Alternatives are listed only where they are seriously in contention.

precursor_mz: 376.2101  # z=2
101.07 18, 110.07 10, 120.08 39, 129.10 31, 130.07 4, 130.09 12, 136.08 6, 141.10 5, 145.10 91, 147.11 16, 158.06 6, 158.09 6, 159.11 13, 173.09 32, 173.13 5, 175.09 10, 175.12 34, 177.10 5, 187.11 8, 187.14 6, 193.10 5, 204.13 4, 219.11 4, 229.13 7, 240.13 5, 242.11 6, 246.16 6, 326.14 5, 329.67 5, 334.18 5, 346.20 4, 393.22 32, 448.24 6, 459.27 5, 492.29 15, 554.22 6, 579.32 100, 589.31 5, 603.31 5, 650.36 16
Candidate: TASVFAR (confidence 60%); TASFVAR (confidence 35%)
Observed mass: 750.406 Da
Peak assignments for the first candidate:
120.08,F immonium
145.10,a_2+
158.09,y_1-NH3+
159.11,SV-CO internal
173.09,b_2+
175.12,y_1+
187.11,SV internal
219.11,FA internal
229.13,y_2-NH3+
242.11,b_3-H2O+
246.16,y_2+
334.18,SVF internal
393.22,y_3+
492.29,y_4+
579.32,y_5+
650.36,y_6+

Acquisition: Protein digestion was performed with trypsin. Data acquired on Q Exactive HF-X.